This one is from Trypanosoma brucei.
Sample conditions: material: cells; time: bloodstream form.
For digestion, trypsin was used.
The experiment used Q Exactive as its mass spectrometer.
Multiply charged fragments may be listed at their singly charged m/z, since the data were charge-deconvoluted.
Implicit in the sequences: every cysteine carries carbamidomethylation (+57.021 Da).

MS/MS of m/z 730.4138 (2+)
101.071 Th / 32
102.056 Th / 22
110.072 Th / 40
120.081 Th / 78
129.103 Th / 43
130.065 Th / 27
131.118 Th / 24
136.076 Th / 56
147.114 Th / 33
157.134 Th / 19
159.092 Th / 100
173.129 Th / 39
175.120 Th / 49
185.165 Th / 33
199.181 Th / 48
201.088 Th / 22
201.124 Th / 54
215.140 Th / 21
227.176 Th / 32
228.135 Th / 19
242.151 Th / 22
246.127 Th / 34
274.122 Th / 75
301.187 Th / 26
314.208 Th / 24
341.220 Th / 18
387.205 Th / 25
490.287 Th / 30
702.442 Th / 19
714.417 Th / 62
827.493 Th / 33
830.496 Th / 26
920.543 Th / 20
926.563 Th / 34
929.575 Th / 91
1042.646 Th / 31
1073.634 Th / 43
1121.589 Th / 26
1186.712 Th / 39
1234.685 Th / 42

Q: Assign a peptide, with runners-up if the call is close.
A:
  GSSWIVQLVELTK	0.95

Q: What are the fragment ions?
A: 147.114 [y1+], 490.287 [y4+], 702.442 [y6+], 830.496 [y7+], 929.575 [y8+], 1042.646 [y9+], 129.103 [y1-H2O+], 341.220 [int IVQ], 101.071 [Imm-Q], 102.056 [Imm-E], 159.092 [Imm-W]
Probably co-isolated: LCLFVIPEVLTR (2+, m/z 730.42): 175.120 [y1+], 274.122 [b2+], 387.205 [b3+], 714.417 [y6+], 926.563 [y8+], 1073.634 [y9+]